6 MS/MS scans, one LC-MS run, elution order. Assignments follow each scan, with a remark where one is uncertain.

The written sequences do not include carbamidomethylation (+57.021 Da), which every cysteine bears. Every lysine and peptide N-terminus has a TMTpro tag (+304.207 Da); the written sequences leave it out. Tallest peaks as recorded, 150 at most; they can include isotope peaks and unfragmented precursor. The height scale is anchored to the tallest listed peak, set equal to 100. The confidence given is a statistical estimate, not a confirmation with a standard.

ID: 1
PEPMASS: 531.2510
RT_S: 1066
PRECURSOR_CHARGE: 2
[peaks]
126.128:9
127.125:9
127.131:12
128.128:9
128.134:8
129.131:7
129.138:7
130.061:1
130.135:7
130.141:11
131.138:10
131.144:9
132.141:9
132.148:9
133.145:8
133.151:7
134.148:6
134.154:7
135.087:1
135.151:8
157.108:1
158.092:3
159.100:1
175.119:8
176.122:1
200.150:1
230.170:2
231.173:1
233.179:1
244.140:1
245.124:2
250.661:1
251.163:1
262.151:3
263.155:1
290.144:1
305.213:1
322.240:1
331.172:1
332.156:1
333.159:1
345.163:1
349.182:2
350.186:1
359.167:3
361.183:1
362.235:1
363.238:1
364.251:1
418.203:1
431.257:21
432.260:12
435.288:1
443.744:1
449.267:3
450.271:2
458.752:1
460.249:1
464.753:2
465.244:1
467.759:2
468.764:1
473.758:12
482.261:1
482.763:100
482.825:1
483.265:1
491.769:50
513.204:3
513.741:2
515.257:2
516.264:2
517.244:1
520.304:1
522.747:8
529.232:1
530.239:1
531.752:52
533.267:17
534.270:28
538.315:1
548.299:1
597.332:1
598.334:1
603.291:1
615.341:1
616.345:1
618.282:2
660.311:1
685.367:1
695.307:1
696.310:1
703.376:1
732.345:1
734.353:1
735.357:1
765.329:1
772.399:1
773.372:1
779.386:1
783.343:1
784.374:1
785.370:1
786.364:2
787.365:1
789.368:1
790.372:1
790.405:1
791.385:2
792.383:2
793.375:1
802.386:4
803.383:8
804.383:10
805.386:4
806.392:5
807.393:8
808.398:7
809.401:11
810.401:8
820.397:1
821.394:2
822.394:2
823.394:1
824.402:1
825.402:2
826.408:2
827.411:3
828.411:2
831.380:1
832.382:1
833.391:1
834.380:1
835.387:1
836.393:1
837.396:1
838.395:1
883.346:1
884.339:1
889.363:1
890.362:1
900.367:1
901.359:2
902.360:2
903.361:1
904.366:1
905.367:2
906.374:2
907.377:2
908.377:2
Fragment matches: y1 +R at 175.119, y2 +S at 262.151, y3 +S at 349.182, y5 +PS at 533.267, b1 +G at 362.235, b2 +S[Phospho] at 529.232, y1-H2O at 157.108, y1-NH3 at 158.092, y2-H2O at 244.140, y2-NH3 at 245.124, y3-H2O at 331.172, y3-NH3 at 332.156, y4-H2O at 418.203, y5-H2O at 515.257, b2-H3PO4 at 431.257, b4-H3PO4 at 615.341, b4-H2O at 695.307, prec-H3PO4(2+) at 482.261, tag ion at 305.213, tag reporter at 126.128, tag reporter at 127.125, tag reporter at 127.131, tag reporter at 128.128, tag reporter at 128.134, tag reporter at 129.131, tag reporter at 129.138, tag reporter at 130.135, tag reporter at 130.141, tag reporter at 131.138, tag reporter at 131.144, tag reporter at 132.141, tag reporter at 132.148, tag reporter at 133.145, tag reporter at 133.151, tag reporter at 134.148, tag reporter at 134.154, tag reporter at 135.151, y1 isotope at 176.122, y2 isotope at 263.155, b1 isotope at 363.238, b2-H3PO4 isotope at 432.260, b2 isotope at 530.239
Best hit: GS[Phospho]PSSSR 0.98

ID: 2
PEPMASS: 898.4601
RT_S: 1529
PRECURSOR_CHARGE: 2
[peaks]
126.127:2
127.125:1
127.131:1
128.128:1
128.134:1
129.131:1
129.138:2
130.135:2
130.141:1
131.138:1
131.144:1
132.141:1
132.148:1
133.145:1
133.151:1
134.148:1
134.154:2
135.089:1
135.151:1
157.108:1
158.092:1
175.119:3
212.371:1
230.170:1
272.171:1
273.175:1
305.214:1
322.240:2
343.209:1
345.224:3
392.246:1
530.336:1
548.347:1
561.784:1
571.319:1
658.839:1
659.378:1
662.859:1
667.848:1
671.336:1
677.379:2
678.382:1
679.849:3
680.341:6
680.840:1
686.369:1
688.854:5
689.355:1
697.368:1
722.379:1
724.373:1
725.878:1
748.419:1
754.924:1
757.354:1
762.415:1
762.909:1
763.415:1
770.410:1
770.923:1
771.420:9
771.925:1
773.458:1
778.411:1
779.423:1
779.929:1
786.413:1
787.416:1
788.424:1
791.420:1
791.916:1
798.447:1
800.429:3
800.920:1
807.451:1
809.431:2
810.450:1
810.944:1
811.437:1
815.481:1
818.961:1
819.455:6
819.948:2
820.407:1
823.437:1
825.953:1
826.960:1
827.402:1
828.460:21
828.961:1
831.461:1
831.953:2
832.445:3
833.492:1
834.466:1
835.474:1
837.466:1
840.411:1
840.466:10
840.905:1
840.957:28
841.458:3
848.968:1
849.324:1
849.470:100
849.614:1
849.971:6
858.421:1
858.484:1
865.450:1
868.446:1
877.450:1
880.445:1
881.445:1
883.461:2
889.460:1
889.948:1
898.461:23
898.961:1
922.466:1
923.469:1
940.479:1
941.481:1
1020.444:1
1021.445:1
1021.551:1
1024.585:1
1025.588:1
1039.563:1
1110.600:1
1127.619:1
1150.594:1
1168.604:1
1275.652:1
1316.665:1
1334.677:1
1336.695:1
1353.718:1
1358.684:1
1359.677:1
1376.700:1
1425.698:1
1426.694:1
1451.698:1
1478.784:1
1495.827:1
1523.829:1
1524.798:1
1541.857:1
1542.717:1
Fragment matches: y1 +R at 175.119, y3 +GL at 345.224, y5 +PE at 571.319, y7 +SQ at 786.413, y8 +P at 883.461, y9 +R at 1039.563, y10 +E at 1168.604, y11(2+) +R at 662.859, b3 +S[Phospho]RE at 757.354, b9 at 1451.698, y1-H2O at 157.108, y1-NH3 at 158.092, y8-H2O at 865.450, y9-H2O at 1021.551, y10-H2O at 1150.594, b2-H3PO4 at 530.336, b3-H3PO4 at 659.378, b4-H3PO4 at 815.481, b7-H3PO4 at 1127.619, b9-H3PO4 at 1353.718, b11-H3PO4 at 1523.829, b11-H3PO4(2+) at 762.415, prec-H3PO4(2+) at 849.470, prec-H2O(2+) at 889.460, prec-NH3(2+) at 889.948, prec(2+) at 898.461, tag ion at 305.214, tag reporter at 126.127, tag reporter at 127.125, tag reporter at 127.131, tag reporter at 128.128, tag reporter at 128.134, tag reporter at 129.131, tag reporter at 129.138, tag reporter at 130.135, tag reporter at 130.141, tag reporter at 131.138, tag reporter at 131.144, tag reporter at 132.141, tag reporter at 132.148, tag reporter at 133.145, tag reporter at 133.151, tag reporter at 134.148, tag reporter at 134.154, tag reporter at 135.151, prec-H3PO4(2+) isotope at 849.971, prec(2+) isotope at 898.961
Best hit: S[Phospho]RERPSQPEGLR 0.85; or SRERPS[Phospho]QPEGLR 0.05

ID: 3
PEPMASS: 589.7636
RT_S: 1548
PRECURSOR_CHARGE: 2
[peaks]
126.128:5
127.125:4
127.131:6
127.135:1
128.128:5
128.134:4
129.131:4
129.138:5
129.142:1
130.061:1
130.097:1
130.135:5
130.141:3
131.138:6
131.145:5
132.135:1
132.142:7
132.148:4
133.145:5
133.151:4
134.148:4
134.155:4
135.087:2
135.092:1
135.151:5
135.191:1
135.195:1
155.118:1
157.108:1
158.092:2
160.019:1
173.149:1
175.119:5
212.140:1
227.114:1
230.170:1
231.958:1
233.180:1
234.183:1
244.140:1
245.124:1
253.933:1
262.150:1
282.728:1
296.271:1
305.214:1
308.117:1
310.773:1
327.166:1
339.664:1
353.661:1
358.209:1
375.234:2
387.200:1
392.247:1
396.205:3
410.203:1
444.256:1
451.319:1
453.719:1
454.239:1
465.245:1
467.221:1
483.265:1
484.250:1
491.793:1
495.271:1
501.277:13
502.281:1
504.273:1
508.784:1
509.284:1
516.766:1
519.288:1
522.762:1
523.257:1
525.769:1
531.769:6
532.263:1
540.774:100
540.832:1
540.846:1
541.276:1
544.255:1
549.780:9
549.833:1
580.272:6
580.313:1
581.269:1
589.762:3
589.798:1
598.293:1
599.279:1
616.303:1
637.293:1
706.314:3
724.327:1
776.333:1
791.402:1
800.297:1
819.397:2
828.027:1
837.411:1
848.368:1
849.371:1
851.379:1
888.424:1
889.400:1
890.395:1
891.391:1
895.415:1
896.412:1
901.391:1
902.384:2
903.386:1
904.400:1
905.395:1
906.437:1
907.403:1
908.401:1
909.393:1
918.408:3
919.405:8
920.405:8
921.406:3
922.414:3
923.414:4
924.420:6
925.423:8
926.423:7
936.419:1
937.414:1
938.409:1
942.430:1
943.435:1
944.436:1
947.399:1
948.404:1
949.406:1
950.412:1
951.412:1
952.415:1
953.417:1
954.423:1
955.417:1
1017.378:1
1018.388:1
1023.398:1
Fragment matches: y1 +R at 175.119, y2 +S at 262.150, y3 +L at 375.234, b1 +C at 465.245, b2 +D at 580.272, b3 +G at 637.293, y1-H2O at 157.108, y1-NH3 at 158.092, y2-H2O at 244.140, y2-NH3 at 245.124, y3-NH3 at 358.209, y4-H3PO4 at 444.256, y5-H3PO4 at 501.277, y6-H3PO4 at 616.303, b4-H3PO4 at 706.314, b5-H3PO4 at 819.397, b6-H3PO4 at 906.437, prec-H3PO4(2+) at 540.774, prec(2+) at 589.762, tag ion at 305.214, tag reporter at 126.128, tag reporter at 127.125, tag reporter at 127.131, tag reporter at 127.135, tag reporter at 128.128, tag reporter at 128.134, tag reporter at 129.131, tag reporter at 129.138, tag reporter at 129.142, tag reporter at 130.135, tag reporter at 130.141, tag reporter at 131.138, tag reporter at 131.145, tag reporter at 132.135, tag reporter at 132.142, tag reporter at 132.148, tag reporter at 133.145, tag reporter at 133.151, tag reporter at 134.148, tag reporter at 134.155, tag reporter at 135.151, y5-H3PO4 isotope at 502.281, prec-H3PO4(2+) isotope at 541.276
Best hit: CDGS[Phospho]LSR 0.98

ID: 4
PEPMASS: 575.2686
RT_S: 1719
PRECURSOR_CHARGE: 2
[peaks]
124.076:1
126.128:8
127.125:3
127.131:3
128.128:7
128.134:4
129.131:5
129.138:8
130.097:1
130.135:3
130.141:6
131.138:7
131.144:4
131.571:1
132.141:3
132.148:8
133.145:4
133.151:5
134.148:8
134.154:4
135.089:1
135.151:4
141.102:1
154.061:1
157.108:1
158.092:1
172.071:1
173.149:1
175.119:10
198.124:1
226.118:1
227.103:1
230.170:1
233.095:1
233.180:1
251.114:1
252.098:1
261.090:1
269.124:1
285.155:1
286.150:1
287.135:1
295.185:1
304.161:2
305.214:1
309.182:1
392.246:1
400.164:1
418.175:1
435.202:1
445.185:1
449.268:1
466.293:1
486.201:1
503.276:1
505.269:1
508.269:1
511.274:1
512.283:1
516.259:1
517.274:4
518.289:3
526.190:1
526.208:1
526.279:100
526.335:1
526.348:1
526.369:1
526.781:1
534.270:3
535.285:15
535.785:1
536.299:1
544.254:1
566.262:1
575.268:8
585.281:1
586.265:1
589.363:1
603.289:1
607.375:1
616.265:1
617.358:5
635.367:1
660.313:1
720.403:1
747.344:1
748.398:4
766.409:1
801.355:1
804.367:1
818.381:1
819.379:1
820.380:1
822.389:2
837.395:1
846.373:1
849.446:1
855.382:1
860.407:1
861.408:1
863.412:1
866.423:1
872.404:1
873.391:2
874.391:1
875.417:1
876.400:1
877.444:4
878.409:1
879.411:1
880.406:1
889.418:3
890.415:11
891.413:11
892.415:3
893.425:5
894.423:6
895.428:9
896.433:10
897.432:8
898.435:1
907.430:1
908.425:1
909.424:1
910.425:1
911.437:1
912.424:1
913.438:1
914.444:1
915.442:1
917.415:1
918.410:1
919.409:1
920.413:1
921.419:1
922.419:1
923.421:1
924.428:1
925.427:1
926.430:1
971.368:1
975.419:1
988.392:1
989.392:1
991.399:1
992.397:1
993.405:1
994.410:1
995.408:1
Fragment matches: y1 +R at 175.119, y2 +E at 304.161, y3 +M at 435.202, y4 +V at 534.270, b3 +S[Phospho]GS at 616.265, b5 +VM at 846.373, b6 +E at 975.419, y1-H2O at 157.108, y1-NH3 at 158.092, y2-H2O at 286.150, y2-NH3 at 287.135, y3-NH3 at 418.175, y4-H2O at 516.259, y5-H2O at 603.289, y6-H2O at 660.313, b3-H3PO4 at 518.289, b4-H3PO4 at 617.358, b5-H3PO4 at 748.398, b6-H3PO4 at 877.444, a5 at 818.381, prec-H3PO4(2+) at 526.279, prec-H2O(2+) at 566.262, prec(2+) at 575.268, internal-ME-CO at 233.095, internal-ME at 261.090, tag ion at 305.214, tag reporter at 126.128, tag reporter at 127.125, tag reporter at 127.131, tag reporter at 128.128, tag reporter at 128.134, tag reporter at 129.131, tag reporter at 129.138, tag reporter at 130.135, tag reporter at 130.141, tag reporter at 131.138, tag reporter at 131.144, tag reporter at 132.141, tag reporter at 132.148, tag reporter at 133.145, tag reporter at 133.151, tag reporter at 134.148, tag reporter at 134.154, tag reporter at 135.151
Best hit: S[Phospho]GSVMER 0.55; or SGS[Phospho]VMER 0.45

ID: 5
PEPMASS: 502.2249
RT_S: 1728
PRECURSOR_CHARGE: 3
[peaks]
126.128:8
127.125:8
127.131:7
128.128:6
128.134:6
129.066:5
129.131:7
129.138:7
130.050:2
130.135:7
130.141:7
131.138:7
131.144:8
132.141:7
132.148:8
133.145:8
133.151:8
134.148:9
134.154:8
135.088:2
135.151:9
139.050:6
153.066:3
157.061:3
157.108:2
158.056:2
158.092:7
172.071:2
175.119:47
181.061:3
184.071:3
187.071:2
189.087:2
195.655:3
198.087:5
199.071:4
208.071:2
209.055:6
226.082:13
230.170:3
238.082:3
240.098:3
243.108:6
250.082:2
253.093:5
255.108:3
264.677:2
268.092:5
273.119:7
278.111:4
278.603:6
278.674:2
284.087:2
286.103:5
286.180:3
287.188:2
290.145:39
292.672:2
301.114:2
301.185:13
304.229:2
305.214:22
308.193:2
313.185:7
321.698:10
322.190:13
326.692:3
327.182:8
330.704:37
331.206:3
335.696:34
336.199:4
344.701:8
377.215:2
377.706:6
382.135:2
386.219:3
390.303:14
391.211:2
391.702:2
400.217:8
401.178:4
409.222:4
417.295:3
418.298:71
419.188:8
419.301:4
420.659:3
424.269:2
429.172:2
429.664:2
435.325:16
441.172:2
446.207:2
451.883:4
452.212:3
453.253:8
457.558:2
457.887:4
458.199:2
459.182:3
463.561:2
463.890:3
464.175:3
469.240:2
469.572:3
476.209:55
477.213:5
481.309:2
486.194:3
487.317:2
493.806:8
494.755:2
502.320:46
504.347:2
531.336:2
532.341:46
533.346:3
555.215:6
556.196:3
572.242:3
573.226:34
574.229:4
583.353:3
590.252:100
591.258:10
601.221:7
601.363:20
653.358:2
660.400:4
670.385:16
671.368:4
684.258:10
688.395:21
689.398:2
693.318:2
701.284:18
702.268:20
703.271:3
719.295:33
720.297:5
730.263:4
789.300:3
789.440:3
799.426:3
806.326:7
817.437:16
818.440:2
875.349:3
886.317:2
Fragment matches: y1 +R at 175.119, y2 +D at 290.145, y3 +E at 419.188, y4 +G at 476.209, y5 +N at 590.252, y6 +E at 719.295, y7 +S at 806.326, b1 +L at 418.298, b2 +N at 532.341, y1-H2O at 157.108, y1-NH3 at 158.092, y2-NH3 at 273.119, y3-H2O at 401.178, y4-H2O at 458.199, y4-NH3 at 459.182, y5-H2O at 572.242, y5-NH3 at 573.226, y6-H2O at 701.284, y6-NH3 at 702.268, y7-NH3 at 789.300, y8-H3PO4 at 875.349, b3-H3PO4 at 601.363, b4-H3PO4 at 688.395, b5-H3PO4 at 817.437, a1 at 390.303, a2 at 504.347, internal-NG at 172.071, internal-GE at 187.071, internal-ENG at 301.114, tag ion at 305.214, tag reporter at 126.128, tag reporter at 127.125, tag reporter at 127.131, tag reporter at 128.128, tag reporter at 128.134, tag reporter at 129.131, tag reporter at 129.138, tag reporter at 130.135, tag reporter at 130.141, tag reporter at 131.138, tag reporter at 131.144, tag reporter at 132.141, tag reporter at 132.148, tag reporter at 133.145, tag reporter at 133.151, tag reporter at 134.148, tag reporter at 134.154, tag reporter at 135.151, b1 isotope at 419.301, y4 isotope at 477.213, b2 isotope at 533.346, y5-NH3 isotope at 574.229, y5 isotope at 591.258, b4-H3PO4 isotope at 689.398, y6-NH3 isotope at 703.271, y6 isotope at 720.297, b5-H3PO4 isotope at 818.440
Best hit: LNS[Phospho]SENGEDR 0.99

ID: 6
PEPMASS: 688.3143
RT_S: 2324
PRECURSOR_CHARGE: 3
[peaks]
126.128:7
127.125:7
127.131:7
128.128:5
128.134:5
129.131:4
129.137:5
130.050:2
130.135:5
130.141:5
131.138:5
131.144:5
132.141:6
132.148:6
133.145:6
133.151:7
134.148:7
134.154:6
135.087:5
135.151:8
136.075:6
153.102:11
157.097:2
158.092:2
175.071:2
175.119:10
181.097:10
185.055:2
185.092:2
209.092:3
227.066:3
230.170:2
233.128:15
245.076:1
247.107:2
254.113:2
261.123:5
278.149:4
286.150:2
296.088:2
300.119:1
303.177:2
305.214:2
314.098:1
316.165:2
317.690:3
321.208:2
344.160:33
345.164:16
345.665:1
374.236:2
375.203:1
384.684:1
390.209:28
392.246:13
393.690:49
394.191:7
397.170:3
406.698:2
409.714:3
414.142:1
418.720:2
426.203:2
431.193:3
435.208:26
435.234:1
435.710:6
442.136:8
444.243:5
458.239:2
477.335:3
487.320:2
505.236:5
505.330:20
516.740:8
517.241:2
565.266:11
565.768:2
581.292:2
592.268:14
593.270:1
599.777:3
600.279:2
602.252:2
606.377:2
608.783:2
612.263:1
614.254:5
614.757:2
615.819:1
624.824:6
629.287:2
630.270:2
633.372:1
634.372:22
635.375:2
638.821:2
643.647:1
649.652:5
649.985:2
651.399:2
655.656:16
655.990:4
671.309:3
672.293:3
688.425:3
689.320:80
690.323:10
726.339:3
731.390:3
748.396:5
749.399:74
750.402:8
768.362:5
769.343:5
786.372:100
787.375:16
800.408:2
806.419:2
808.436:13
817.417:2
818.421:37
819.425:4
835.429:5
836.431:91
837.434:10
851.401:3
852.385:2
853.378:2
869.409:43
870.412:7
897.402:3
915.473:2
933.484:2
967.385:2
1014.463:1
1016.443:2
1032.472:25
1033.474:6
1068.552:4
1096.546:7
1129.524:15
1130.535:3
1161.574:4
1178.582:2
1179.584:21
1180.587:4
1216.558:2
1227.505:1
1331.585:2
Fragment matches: y1 +R at 175.119, y2 +Q at 303.177, y3 +S at 390.209, y4 +D at 505.236, y5 +S at 592.268, y7 +PP at 786.372, y7(2+) at 393.690, y8 +T[Phospho] at 967.385, y10 +PY at 1227.505, y10(2+) at 614.254, b1 +S at 392.246, b2 +L at 505.330, b3 +E at 634.372, b4 +D at 749.399, b5 +S at 836.431, b6 +P at 933.484, b7 +Y at 1096.546, y1-NH3 at 158.092, y2-NH3 at 286.150, y6-H2O at 671.309, y6-NH3 at 672.293, y7-H2O at 768.362, y7-NH3 at 769.343, y7-H2O(2+) at 384.684, y8-H3PO4 at 869.409, y8-H3PO4(2+) at 435.208, y9-H3PO4 at 1032.472, y9-H3PO4(2+) at 516.740, y10-H3PO4 at 1129.524, y10-H3PO4(2+) at 565.266, y11-H3PO4 at 1216.558, y11-H3PO4(2+) at 608.783, y12-H3PO4 at 1331.585, b2-H2O at 487.320, b4-H2O at 731.390, b5-H2O at 818.421, b6-H2O at 915.473, b8-H3PO4 at 1179.584, a2 at 477.335, a3 at 606.377, a5 at 808.436, a7 at 1068.552, prec-H3PO4(3+) at 655.656, internal-SP-CO at 157.097, internal-SP at 185.092, internal-ED-H2O at 227.066, internal-PY-CO at 233.128, internal-ED at 245.076, internal-PY at 261.123, internal-DSP at 300.119, internal-PPSD at 397.170, internal-PYT[Phospho] at 442.136, internal-PPSDSQ at 612.263, imm(Y) at 136.075, tag ion at 305.214, tag reporter at 126.128, tag reporter at 127.125, tag reporter at 127.131, tag reporter at 128.128, tag reporter at 128.134, tag reporter at 129.131, tag reporter at 129.137, tag reporter at 130.135, tag reporter at 130.141, tag reporter at 131.138, tag reporter at 131.144, tag reporter at 132.141, tag reporter at 132.148, tag reporter at 133.145, tag reporter at 133.151, tag reporter at 134.148, tag reporter at 134.154, tag reporter at 135.151, y7(2+) isotope at 394.191, y8-H3PO4(2+) isotope at 435.710, y9-H3PO4(2+) isotope at 517.241, y10-H3PO4(2+) isotope at 565.768, y5 isotope at 593.270, y10(2+) isotope at 614.757, b3 isotope at 635.375, prec-H3PO4(3+) isotope at 655.990, b4 isotope at 750.402, y7 isotope at 787.375, b5-H2O isotope at 819.425, b5 isotope at 837.434, y8-H3PO4 isotope at 870.412, y9-H3PO4 isotope at 1033.474, y10-H3PO4 isotope at 1130.535, b8-H3PO4 isotope at 1180.587
Best hit: SLEDSPYT[Phospho]PPSDSQR 0.99

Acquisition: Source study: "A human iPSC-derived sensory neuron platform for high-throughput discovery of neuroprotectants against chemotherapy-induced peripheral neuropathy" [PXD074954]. Origin (species): Homo sapiens. The study builds a human iPSC-derived sensory neuron model of paclitaxel-induced axon degeneration and screens kinase inhibitors for neuroprotection, identifying STE20 kinases (MAP4K4, MINK1, TNIK) as targets. This dataset holds the 24 high-pH reversed-phase fractions of one TMTpro 18plex phosphoproteome multiplex, in which the compared conditions are mixed within each run. SDS lysis, reduction/alkylation, methanol/chloroform precipitation, Lys-C/trypsin digestion, Fe-NTA phosphopeptide enrichment, TMTpro 18plex labelling, high-pH reversed-phase fractionation into 24 fractions, LC-MS/MS on Orbitrap Ascend. The sample: run type: fraction series; extract: Fe-NTA phosphopeptide enrichment; fraction: 7. Enzyme: trypsin. Spectra were recorded on Orbitrap Ascend using HCD fragmentation.